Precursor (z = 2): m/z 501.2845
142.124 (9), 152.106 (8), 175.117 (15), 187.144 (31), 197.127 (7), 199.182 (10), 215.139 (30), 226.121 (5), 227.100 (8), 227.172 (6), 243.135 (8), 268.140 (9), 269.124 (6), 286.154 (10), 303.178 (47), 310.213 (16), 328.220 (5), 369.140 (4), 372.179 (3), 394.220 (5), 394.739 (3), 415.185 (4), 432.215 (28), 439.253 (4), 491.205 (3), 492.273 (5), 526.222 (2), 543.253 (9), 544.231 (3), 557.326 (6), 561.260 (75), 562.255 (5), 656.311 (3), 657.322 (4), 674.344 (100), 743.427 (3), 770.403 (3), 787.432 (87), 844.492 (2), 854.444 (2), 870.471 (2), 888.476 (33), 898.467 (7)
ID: LTIIEEQR, probability 0.99
Chemical formula: C43H76N12O15
Matched intensity: 84%
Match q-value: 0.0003
Precursor neutral mass: 1000.554 Da
Stretches of unproven order: none
Assigned peaks:
- y1, 175.117
- a2, 187.144
- b2-H2O, 197.127
- b2, 215.139
- int(II), 227.172
- int(IE), 243.135
- y2-NH3, 286.154
- y2, 303.178
- b3-H2O, 310.213
- b3, 328.220
- y6++, 394.220
- y3, 432.215
- precursor-H2O++, 492.273
- y4-H2O, 543.253
- y4-NH3, 544.231
- y4, 561.260
- y5-NH3, 657.322
- y5, 674.344
- y6-NH3, 770.403
- y6, 787.432
- y7-H2O, 870.471
- y7, 888.476

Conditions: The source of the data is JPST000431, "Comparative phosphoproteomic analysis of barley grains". Conditions of this sample: organism: Hordeum vulgare; material: seed embryo; extract: phosphopeptide enrichment (HAMMOC). Enzymatic digestion was performed using trypsin. Recorded on TripleTOF 5600.